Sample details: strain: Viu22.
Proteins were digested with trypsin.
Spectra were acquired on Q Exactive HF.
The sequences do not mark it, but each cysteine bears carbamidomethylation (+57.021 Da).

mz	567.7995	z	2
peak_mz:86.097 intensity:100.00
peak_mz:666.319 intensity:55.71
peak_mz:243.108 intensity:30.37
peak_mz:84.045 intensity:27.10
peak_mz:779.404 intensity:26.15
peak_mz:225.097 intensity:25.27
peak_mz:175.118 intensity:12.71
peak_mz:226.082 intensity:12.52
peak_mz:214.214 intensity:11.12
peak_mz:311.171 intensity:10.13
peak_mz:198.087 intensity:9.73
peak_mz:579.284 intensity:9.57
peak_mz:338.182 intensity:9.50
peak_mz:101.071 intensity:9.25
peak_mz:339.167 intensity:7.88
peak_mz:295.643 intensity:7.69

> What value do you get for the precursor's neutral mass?
Take the m/z, subtract 1.00728, multiply what remains by 2, and you get 1133.584 Da.

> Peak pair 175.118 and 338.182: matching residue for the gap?
Between the peaks lies a gap of 163.064, matching tyrosine (Y), for which the residue mass is 163.063.

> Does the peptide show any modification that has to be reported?
No, none.

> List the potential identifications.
{"QNIISSGPYR": 0.99}

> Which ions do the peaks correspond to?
{"immonium Q-NH3": 84.045, "immonium L/I": 86.097, "a1": 101.071, "y1": 175.118, "b2-H2O": 225.097, "b2-NH3": 226.082, "b2": 243.108, "y2": 338.182, "b3-NH3": 339.167, "y5": 579.284, "y6": 666.319, "y7": 779.404}